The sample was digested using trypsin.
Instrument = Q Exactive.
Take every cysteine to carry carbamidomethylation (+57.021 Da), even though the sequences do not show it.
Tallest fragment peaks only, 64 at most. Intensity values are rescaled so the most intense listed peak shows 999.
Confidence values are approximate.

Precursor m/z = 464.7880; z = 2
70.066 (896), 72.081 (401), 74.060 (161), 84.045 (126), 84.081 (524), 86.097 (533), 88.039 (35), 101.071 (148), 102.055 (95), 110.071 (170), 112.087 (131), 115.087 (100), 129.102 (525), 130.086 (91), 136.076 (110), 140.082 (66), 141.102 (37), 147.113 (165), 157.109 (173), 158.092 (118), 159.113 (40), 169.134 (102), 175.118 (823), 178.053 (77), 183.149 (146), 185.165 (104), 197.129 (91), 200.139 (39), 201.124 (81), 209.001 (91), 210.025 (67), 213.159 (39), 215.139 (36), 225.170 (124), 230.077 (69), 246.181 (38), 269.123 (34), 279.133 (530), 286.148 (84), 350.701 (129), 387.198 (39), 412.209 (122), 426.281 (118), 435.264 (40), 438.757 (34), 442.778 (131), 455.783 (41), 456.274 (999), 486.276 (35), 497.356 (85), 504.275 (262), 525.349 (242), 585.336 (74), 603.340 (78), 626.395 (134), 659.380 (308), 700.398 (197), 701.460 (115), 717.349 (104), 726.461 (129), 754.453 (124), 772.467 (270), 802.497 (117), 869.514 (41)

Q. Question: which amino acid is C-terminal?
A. It is arginine (R).

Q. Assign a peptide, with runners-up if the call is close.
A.
1) RIGVVTQR (secure)

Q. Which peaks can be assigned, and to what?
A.
y1: 175.118
y6: 659.380
y7: 772.467
b4: 426.281
b5: 525.349
b6: 626.395
b7: 754.453
y1-18: 157.109
y1-17: 158.092
y2-17: 286.148
y3-17: 387.198
y5-17: 585.336
a5: 497.356
a7: 726.461
parent-18^2: 455.783
parent-17^2: 456.274
V immonium: 72.081
T immonium: 74.060
Q-17 immonium: 84.045
L/I immonium: 86.097
Q immonium: 101.071
R-17 immonium: 112.087

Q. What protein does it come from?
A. TrkA domain-containing protein (RAM_30780, A0A9R0P1Q1), residues 24 to 31.

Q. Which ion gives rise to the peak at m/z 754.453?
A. You are looking at b7 at m/z 754.453, which corresponds to the first 7 residues (RIGVVTQ), charge 1+.